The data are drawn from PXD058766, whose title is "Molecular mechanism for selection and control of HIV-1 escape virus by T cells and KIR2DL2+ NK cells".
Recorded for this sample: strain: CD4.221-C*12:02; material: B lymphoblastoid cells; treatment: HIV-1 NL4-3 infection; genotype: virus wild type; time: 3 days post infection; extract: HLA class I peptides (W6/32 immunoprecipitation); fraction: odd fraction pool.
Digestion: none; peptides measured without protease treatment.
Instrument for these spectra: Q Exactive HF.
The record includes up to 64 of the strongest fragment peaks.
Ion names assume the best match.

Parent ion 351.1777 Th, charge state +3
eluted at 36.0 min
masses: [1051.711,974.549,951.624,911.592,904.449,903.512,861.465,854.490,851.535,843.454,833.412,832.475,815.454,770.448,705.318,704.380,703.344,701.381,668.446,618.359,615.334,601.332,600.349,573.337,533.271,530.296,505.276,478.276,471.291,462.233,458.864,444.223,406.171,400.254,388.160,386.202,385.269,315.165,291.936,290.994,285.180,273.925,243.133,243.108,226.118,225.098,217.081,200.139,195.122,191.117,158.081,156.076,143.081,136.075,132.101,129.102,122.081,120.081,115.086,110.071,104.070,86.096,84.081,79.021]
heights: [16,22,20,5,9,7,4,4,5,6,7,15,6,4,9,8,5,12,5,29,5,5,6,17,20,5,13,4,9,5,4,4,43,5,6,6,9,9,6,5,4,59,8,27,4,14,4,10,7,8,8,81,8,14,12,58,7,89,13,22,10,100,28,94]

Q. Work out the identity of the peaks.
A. K-NH3 immonium at 84.081 | L/I immonium at 86.096 | H immonium at 110.071 | F immonium at 120.081 | Y immonium at 136.075 | y1 at 156.076 | a2 at 191.117 | int AK at 200.139 | y2-H2O at 225.098 | y2 at 243.108 | b6-NH3^2+ at 315.165 | int AKDA at 386.202 | y3-H2O at 388.160 | y3 at 406.171 | b4-H2O at 444.223 | b4 at 462.233 | a5 at 505.276 | b5 at 533.271 | y6 at 705.318 | y7 at 833.412 | y8 at 904.449

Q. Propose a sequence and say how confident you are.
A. FAKDAIYSH
Probability correct: 99%